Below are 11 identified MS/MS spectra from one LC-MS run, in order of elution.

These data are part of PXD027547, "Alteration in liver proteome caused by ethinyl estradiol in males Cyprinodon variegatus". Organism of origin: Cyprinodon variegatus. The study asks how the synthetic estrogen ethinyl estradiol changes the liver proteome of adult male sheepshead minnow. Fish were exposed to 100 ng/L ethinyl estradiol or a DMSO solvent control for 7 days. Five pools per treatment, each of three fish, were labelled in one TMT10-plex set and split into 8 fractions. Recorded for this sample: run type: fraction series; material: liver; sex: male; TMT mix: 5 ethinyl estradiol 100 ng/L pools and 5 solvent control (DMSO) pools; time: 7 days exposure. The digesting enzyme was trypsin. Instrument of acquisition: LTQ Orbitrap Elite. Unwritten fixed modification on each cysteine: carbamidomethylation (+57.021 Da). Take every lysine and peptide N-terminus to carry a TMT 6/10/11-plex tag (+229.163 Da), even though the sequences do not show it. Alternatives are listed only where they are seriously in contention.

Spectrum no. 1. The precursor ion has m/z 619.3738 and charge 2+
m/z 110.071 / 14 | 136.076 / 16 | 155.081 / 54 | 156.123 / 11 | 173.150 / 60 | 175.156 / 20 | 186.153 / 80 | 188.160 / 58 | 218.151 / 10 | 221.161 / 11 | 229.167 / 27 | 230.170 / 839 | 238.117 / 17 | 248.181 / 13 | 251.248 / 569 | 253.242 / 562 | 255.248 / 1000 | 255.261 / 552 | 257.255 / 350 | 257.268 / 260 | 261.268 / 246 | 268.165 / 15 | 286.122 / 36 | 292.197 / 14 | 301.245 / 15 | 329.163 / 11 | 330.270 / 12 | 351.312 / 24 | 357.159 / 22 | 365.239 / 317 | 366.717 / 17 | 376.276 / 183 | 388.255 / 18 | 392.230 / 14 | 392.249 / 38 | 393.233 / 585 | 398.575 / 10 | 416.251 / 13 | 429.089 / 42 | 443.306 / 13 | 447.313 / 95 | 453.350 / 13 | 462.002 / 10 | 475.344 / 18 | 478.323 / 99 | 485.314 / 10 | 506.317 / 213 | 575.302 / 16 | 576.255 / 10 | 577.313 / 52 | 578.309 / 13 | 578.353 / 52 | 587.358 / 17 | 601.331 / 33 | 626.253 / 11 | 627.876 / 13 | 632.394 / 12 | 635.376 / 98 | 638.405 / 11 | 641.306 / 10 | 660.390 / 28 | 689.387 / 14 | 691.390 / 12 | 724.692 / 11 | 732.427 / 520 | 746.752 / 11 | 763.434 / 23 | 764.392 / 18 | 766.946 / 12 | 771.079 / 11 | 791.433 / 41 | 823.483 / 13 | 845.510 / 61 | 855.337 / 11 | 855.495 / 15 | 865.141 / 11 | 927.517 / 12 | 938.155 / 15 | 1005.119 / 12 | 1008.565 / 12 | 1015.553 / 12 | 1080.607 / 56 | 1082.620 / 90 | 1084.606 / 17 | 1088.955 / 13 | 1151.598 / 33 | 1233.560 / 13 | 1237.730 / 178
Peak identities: 376.276 [y1 +K], 447.313 [y2 +A], 578.353 [y3 +M], 635.376 [y4 +G], 732.427 [y5 +P], 366.717 [y5++], 845.510 [y6 +L], 393.233 [b1 +Y], 506.317 [b2 +L], 660.390 [b4 +PG], 791.433 [b5 +M], 365.239 [a1], 478.323 [a2], 632.394 [a4], 763.434 [a5], 1237.730 [parent], 268.165 [internal-LPG], 286.122 [internal-PGM], 357.159 [internal-PGMA], 136.076 [imm(Y)], 230.170 [cleaved tag]
Sequences that fit:
- YLPGMAK (confidence 0.99)

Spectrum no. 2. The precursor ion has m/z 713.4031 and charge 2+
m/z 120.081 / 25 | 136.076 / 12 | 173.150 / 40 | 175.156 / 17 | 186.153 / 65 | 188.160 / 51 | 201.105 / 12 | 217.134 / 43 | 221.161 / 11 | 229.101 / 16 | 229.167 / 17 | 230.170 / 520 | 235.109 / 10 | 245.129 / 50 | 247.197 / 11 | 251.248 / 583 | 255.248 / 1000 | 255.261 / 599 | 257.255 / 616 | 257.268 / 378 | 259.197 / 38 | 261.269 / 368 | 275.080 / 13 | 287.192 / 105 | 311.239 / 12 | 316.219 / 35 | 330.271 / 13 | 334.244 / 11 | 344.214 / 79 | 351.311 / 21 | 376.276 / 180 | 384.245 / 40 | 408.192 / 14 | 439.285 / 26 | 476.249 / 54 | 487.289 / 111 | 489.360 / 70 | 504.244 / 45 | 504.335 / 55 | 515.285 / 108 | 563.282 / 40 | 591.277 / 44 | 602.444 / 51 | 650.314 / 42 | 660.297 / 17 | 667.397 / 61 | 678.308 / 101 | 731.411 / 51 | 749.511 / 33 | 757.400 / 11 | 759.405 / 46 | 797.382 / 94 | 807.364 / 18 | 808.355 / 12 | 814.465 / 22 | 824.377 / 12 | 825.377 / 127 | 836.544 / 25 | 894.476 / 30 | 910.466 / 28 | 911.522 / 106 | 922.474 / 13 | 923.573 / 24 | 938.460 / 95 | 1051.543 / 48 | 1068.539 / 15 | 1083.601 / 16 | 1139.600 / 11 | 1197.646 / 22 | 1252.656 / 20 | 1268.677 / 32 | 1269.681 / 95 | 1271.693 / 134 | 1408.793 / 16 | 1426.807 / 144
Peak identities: 376.276 [y1 +K], 504.335 [y2 +Q], 667.397 [y3 +Y], 814.465 [y4 +F], 911.522 [y5 +P], 287.192 [b1 +G], 384.245 [b2 +P], 515.285 [b3 +M], 759.405 [b5 +PF], 922.474 [b6 +Y], 259.197 [a1], 487.289 [a3], 731.411 [a5], 894.476 [a6], 120.081 [imm(F)], 136.076 [imm(Y)], 230.170 [cleaved tag]
Sequences that fit:
- GPMPFYQK (confidence 0.90)

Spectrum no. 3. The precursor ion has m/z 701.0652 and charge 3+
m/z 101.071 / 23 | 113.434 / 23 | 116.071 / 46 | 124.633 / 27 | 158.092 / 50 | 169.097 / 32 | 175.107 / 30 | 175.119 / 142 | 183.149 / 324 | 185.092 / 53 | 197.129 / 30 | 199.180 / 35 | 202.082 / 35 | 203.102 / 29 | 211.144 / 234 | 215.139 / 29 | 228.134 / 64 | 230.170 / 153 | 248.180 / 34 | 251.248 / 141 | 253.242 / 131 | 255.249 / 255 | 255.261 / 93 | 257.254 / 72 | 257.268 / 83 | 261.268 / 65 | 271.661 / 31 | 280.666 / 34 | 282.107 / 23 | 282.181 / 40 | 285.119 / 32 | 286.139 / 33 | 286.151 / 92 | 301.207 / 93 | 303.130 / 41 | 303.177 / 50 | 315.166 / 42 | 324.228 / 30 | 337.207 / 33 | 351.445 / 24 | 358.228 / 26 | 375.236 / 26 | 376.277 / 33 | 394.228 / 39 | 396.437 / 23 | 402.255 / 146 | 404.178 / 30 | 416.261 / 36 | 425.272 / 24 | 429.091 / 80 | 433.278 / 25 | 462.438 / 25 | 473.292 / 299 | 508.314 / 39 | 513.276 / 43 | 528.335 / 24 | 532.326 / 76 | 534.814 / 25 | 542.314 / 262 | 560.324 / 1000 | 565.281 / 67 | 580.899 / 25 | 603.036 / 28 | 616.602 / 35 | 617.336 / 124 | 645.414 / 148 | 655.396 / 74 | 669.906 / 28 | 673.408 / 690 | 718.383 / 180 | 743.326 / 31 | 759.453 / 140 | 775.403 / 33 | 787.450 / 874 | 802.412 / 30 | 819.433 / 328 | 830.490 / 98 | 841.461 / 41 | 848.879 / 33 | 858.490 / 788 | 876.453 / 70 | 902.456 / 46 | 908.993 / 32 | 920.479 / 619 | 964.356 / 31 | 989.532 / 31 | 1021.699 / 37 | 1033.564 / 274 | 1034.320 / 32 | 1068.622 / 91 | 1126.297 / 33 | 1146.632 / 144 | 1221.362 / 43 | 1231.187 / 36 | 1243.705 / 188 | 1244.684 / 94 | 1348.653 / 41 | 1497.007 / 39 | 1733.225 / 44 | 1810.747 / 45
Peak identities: 175.119 [y1 +R], 303.177 [y2 +Q], 416.261 [y3 +I], 617.336 [y5 +SN], 718.383 [y6 +T], 819.433 [y7 +T], 920.479 [y8 +T], 1033.564 [y9 +I], 1243.705 [y11 +PL], 301.207 [b1 +A], 402.255 [b2 +T], 473.292 [b3 +A], 560.324 [b4 +S], 673.408 [b5 +L], 787.450 [b6 +N], 858.490 [b7 +A], 1068.622 [b9 +PL], 158.092 [y1-NH3], 286.151 [y2-NH3], 513.276 [y4-NH3], 802.412 [y7-NH3], 542.314 [b4-H2O], 655.396 [b5-H2O], 841.461 [b7-NH3], 532.326 [a4], 645.414 [a5], 759.453 [a6], 830.490 [a7], 169.097 [internal-AP], 175.107 [internal-TT-CO], 183.149 [internal-PL-CO], 185.092 [internal-TT-H2O], 197.129 [internal-IT-H2O], 202.082 [internal-SN], 203.102 [internal-TT], 211.144 [internal-PL], 215.139 [internal-IT], 228.134 [internal-LN], 282.181 [internal-APL], 285.119 [internal-TSN-H2O], 303.130 [internal-TSN], 315.166 [internal-SLN], 324.228 [internal-PLI], 404.178 [internal-TTSN], 425.272 [internal-PLIT], 101.071 [imm(Q)], 230.170 [cleaved tag]
Sequences that fit:
- ATASLNAPLITTTSNIQR (confidence 0.99)

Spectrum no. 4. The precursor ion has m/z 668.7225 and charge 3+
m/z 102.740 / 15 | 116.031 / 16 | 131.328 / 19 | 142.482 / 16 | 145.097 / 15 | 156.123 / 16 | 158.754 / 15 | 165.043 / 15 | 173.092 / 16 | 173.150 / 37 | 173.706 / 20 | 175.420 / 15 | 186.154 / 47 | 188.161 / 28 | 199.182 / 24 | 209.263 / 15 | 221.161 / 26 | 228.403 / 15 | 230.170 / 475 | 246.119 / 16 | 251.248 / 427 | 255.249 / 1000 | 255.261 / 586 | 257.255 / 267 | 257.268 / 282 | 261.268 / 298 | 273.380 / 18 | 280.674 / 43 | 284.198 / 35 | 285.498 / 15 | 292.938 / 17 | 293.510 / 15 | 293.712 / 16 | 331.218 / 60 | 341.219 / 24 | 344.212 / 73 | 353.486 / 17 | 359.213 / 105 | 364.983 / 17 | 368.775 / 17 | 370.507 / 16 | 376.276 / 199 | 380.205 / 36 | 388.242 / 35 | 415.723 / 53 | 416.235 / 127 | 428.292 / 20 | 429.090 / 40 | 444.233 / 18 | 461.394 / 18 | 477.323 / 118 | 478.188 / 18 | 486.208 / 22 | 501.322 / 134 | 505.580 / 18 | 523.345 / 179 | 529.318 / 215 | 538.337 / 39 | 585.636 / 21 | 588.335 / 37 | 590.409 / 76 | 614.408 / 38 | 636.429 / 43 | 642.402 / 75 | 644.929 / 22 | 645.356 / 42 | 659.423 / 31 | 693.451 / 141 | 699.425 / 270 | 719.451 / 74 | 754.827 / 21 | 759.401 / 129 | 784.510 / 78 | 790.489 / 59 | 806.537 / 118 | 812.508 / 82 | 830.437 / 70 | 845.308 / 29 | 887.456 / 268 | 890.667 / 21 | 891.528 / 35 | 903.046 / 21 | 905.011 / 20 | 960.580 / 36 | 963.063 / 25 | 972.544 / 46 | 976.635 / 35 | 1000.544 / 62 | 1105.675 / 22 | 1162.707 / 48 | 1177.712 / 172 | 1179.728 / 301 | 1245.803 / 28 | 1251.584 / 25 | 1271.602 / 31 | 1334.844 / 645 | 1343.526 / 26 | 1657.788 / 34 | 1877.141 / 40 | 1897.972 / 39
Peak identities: 376.276 [y1 +K], 477.323 [y2 +T], 590.409 [y3 +I], 719.451 [y4 +E], 790.489 [y5 +A], 891.528 [y6 +T], 344.212 [b1 +N], 588.335 [b3 +PF], 645.356 [b4 +G], 759.401 [b5 +N], 830.437 [b6 +A], 887.456 [b7 +G], 1000.544 [b8 +L], 972.544 [a8], 230.170 [cleaved tag]
Sequences that fit:
- NPFGNAGLLTAEITK (confidence 0.90)

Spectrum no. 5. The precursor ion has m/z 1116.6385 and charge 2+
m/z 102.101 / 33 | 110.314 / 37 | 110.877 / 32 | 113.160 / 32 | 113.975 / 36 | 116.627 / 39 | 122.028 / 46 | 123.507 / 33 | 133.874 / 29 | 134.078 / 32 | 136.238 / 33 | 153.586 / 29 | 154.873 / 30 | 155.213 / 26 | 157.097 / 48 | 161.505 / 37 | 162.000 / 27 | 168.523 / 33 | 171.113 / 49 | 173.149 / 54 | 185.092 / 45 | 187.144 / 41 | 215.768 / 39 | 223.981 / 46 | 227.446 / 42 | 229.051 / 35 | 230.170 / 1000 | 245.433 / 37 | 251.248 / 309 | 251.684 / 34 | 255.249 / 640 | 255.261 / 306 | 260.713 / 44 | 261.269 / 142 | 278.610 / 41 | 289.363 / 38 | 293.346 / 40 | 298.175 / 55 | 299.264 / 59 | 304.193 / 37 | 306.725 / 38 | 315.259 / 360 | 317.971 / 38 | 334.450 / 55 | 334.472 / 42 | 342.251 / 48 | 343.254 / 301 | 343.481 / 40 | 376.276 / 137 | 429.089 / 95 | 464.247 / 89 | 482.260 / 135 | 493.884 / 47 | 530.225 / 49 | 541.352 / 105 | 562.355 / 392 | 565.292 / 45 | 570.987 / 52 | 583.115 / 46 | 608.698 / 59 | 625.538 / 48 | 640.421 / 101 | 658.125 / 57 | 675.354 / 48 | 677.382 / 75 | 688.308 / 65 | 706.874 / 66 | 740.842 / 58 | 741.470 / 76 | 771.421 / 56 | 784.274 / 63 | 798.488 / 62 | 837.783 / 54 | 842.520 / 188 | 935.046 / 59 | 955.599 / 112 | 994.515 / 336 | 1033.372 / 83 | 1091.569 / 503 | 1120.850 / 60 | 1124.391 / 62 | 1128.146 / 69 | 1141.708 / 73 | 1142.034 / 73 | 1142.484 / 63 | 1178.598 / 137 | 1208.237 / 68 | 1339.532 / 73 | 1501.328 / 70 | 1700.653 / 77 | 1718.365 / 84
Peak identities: 376.276 [y1 +K], 562.355 [y2 +W], 677.382 [y3 +D], 994.515 [y6 +PGY], 1091.569 [y7 +P], 1178.598 [y8 +S], 343.254 [b1 +L], 541.352 [b3 +PT], 640.421 [b4 +V], 741.470 [b5 +T], 842.520 [b6 +T], 955.599 [b7 +I], 1141.708 [b9 +VS], 315.259 [a1], 298.175 [internal-PTV], 530.225 [internal-PPGYD], 230.170 [cleaved tag]
Sequences that fit:
- LPTVTTIVSPPGYDWK (confidence 0.99)

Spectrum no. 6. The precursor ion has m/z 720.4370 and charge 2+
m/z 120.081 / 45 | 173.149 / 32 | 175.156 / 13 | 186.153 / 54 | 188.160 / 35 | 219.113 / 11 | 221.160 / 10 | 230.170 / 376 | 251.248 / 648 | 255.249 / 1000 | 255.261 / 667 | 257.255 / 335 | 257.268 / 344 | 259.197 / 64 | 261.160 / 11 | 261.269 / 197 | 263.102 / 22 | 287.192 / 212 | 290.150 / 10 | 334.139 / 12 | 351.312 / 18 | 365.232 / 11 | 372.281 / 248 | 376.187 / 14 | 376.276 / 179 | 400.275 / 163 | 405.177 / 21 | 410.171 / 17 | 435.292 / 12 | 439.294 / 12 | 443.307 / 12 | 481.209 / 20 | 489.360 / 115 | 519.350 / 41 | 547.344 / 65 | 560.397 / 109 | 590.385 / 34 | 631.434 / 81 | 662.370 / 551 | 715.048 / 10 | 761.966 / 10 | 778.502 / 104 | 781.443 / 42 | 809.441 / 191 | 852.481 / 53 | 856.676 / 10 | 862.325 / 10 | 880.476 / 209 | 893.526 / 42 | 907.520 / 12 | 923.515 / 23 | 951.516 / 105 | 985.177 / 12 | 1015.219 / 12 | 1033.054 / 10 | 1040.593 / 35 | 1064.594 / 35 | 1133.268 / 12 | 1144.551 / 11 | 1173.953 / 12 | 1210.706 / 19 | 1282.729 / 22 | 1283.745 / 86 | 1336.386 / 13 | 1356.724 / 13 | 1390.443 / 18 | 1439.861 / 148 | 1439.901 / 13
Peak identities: 376.276 [y1 +K], 489.360 [y2 +L], 560.397 [y3 +A], 631.434 [y4 +A], 778.502 [y5 +F], 893.526 [y6 +D], 1040.593 [y7 +F], 287.192 [b1 +G], 400.275 [b2 +I], 547.344 [b3 +F], 662.370 [b4 +D], 809.441 [b5 +F], 880.476 [b6 +A], 951.516 [b7 +A], 1064.594 [b8 +L], 259.197 [a1], 372.281 [a2], 519.350 [a3], 781.443 [a5], 852.481 [a6], 923.515 [a7], 1439.861 [parent], 290.150 [internal-FAA], 334.139 [internal-DFA], 376.187 [internal-IFD], 405.177 [internal-DFAA], 410.171 [internal-FDF], 481.209 [internal-FDFA], 120.081 [imm(F)], 230.170 [cleaved tag]
Sequences that fit:
- GIFDFAALK (confidence 0.99)

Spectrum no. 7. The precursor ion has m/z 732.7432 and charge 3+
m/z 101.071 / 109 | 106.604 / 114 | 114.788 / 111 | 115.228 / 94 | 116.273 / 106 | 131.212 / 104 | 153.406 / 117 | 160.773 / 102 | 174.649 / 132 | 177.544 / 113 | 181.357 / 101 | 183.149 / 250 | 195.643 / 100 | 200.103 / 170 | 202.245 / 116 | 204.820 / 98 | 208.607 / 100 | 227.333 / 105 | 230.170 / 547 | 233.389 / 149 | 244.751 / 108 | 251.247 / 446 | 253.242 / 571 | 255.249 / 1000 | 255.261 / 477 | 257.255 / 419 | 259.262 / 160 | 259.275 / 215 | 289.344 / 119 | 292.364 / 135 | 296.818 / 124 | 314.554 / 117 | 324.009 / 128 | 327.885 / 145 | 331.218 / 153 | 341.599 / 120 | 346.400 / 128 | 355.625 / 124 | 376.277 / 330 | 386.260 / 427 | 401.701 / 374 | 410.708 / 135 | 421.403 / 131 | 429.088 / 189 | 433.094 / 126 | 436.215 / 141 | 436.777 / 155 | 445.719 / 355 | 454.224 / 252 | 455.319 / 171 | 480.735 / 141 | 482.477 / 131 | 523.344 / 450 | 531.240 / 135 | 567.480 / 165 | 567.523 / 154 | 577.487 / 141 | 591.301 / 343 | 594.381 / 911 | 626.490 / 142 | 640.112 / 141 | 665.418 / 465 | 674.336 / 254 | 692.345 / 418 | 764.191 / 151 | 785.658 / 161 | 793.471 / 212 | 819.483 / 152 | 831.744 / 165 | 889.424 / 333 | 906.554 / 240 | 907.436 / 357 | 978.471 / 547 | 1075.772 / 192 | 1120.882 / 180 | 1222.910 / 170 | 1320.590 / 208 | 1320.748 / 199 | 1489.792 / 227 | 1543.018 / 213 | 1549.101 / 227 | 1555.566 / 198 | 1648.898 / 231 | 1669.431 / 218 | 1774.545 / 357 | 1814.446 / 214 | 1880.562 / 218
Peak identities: 376.277 [y1 +K], 523.344 [y2 +F], 594.381 [y3 +A], 665.418 [y4 +A], 793.471 [y5 +Q], 906.554 [y6 +L], 331.218 [b1 +T], 591.301 [b3 +ME], 692.345 [b4 +T], 907.436 [b6 +QS], 978.471 [b7 +A], 674.336 [b4-H2O], 889.424 [b6-H2O], 200.103 [internal-GAA], 101.071 [imm(Q)], 230.170 [cleaved tag]
Sequences that fit:
- TMETQSALGAALQAAFK (confidence 0.99)

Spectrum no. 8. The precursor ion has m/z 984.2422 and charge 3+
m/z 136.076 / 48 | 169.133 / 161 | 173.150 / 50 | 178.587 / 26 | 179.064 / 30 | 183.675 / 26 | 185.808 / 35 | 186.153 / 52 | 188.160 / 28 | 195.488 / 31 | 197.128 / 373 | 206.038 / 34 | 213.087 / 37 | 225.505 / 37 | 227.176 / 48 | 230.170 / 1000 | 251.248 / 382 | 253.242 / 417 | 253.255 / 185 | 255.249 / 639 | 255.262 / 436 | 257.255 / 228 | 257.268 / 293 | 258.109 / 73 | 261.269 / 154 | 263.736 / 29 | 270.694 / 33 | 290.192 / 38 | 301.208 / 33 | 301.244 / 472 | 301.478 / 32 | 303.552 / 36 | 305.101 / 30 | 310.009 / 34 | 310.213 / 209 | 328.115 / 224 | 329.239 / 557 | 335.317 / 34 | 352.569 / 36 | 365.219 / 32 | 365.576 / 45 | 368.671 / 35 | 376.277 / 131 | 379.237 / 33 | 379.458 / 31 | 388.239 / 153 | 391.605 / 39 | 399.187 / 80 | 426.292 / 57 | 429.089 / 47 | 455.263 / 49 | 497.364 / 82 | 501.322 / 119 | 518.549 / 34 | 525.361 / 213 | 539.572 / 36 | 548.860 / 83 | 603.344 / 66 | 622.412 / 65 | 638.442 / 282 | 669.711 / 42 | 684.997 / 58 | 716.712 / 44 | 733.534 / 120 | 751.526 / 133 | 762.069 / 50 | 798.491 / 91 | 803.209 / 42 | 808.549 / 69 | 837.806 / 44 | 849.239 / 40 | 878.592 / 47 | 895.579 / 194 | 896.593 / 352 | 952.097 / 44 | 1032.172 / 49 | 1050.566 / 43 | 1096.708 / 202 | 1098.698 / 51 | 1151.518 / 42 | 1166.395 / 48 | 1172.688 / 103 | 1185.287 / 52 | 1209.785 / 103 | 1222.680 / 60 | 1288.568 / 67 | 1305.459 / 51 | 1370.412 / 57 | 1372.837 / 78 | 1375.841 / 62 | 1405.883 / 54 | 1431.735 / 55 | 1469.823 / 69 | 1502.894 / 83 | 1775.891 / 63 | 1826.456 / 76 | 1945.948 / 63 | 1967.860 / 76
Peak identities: 376.277 [y1 +K], 733.534 [y2 +K], 896.593 [y3 +Y], 1096.708 [y5 +SI], 548.860 [y5++], 1209.785 [y6 +I], 1372.837 [y7 +Y], 329.239 [b1 +V], 426.292 [b2 +P], 525.361 [b3 +V], 638.442 [b4 +I], 751.526 [b5 +L], 808.549 [b6 +G], 895.579 [b7 +S], 1222.680 [b10 +PDD], 301.244 [a1], 497.364 [a3], 310.213 [internal-PVI], 328.115 [internal-PDD], 136.076 [imm(Y)], 230.170 [cleaved tag]
Sequences that fit:
- VPVILGSPDDVQEYISIYKK (confidence 0.99)

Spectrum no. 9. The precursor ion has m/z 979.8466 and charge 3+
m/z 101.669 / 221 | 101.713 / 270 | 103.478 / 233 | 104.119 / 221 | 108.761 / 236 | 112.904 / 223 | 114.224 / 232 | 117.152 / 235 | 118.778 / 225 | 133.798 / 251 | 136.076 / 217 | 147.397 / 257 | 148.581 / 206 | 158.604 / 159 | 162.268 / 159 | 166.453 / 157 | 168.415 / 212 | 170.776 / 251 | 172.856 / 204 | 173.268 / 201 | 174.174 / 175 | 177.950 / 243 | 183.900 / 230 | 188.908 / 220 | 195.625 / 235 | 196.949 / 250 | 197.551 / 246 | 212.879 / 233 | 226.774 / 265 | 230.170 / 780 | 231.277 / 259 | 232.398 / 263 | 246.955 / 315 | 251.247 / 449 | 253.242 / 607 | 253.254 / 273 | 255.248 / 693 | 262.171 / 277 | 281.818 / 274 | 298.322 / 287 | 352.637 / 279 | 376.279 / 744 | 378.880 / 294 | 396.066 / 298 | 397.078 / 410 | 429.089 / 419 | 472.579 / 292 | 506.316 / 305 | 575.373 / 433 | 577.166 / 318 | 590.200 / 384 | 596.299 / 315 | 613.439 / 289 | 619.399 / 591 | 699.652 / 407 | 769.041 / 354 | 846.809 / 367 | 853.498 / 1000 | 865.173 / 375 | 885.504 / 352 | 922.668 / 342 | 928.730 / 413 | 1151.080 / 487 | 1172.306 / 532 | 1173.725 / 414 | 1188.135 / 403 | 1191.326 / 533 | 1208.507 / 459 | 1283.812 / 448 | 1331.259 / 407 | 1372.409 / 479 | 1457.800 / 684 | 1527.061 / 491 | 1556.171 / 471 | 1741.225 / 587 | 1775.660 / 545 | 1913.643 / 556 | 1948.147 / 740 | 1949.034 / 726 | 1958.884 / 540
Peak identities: 376.279 [y1 +K], 575.373 [y4 +GAA], 506.316 [b2 +LY], 619.399 [b3 +I], 853.498 [b5 +FS], 1457.800 [b11], 1151.080 [y20-H2O++], 136.076 [imm(Y)], 230.170 [cleaved tag]
Sequences that fit:
- LYIFSPSSGLYTCPLAM[Oxidation]TDGAAK (confidence 0.90)

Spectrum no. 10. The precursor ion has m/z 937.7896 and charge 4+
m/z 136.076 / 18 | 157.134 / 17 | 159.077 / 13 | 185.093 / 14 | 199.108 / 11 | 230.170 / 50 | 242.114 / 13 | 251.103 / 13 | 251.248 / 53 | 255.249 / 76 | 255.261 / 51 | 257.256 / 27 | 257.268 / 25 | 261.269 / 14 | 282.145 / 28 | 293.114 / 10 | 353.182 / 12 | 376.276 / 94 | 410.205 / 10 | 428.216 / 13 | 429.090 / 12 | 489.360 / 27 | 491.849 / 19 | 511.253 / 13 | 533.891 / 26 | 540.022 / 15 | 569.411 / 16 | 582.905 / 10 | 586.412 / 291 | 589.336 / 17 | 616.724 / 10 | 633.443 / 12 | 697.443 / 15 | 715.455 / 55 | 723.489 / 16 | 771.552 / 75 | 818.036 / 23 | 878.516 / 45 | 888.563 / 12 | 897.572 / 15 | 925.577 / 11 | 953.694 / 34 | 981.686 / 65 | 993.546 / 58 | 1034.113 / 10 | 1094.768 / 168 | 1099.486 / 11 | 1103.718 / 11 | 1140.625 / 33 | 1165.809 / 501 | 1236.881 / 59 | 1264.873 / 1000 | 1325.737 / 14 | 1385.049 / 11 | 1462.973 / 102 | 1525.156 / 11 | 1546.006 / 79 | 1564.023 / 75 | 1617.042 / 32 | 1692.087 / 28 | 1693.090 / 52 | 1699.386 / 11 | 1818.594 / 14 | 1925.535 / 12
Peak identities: 376.276 [y1 +K], 489.360 [y2 +L], 586.412 [y3 +P], 715.455 [y4 +E], 878.516 [y5 +Y], 993.546 [y6 +D], 1140.625 [y7 +F], 771.552 [b3 +ALK], 981.686 [b5 +PL], 1094.768 [b6 +I], 1165.809 [b7 +A], 1264.873 [b8 +V], 1462.973 [b10 +PT], 1564.023 [b11 +T], 818.036 [b12++ +A], 1692.087 [b13 +G], 925.577 [b15++ +TG], 697.443 [y4-H2O], 1546.006 [b11-H2O], 1617.042 [b12-H2O], 888.563 [b14-NH3++], 953.694 [a5], 1236.881 [a8], 159.077 [internal-GT], 199.108 [internal-PT], 293.114 [internal-YE], 428.216 [internal-PTTAG], 136.076 [imm(Y)], 230.170 [cleaved tag], 1693.090 [b13 M+1]
Sequences that fit:
- ALKPLIAVPTTAGTGSETTGVAIFDYEPLK (confidence 0.99)

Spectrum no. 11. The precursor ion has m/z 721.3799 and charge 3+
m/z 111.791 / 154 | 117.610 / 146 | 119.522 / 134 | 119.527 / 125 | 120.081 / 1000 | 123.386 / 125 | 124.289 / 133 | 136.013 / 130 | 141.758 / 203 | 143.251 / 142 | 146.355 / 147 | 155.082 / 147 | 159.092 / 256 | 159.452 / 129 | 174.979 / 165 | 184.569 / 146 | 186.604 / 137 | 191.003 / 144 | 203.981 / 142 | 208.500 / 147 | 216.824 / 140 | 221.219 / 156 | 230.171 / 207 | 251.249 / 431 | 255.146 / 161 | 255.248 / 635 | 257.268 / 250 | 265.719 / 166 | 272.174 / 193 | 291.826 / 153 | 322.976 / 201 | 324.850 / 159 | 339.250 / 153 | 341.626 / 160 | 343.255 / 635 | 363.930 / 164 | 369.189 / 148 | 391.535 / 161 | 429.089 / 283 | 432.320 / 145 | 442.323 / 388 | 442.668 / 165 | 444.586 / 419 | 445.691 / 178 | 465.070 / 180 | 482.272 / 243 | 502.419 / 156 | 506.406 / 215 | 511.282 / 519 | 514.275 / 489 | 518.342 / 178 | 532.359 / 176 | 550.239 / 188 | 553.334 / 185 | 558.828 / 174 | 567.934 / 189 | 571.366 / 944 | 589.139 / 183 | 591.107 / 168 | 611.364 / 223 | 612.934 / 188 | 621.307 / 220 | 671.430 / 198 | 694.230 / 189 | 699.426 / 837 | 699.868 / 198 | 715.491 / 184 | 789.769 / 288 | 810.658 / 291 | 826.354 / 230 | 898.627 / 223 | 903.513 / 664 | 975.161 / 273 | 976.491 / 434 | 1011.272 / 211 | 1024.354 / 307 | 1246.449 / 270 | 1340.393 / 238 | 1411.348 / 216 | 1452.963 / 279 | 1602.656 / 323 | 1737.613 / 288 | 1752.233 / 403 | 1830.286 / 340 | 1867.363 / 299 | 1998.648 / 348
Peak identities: 272.174 [y2 +PR], 514.275 [y4 +QN], 976.491 [y8], 343.255 [b1 +L], 442.323 [b2 +V], 571.366 [b3 +E], 699.426 [b4 +Q], 903.513 [b6 +FG], 255.146 [y2-NH3], 369.189 [y3-NH3], 621.307 [y10-H2O++], 671.430 [a4], 120.081 [imm(F)], 159.092 [imm(W)], 230.171 [cleaved tag]
Sequences that fit:
- LVEQFGPWFSLDQNPR (confidence 0.99)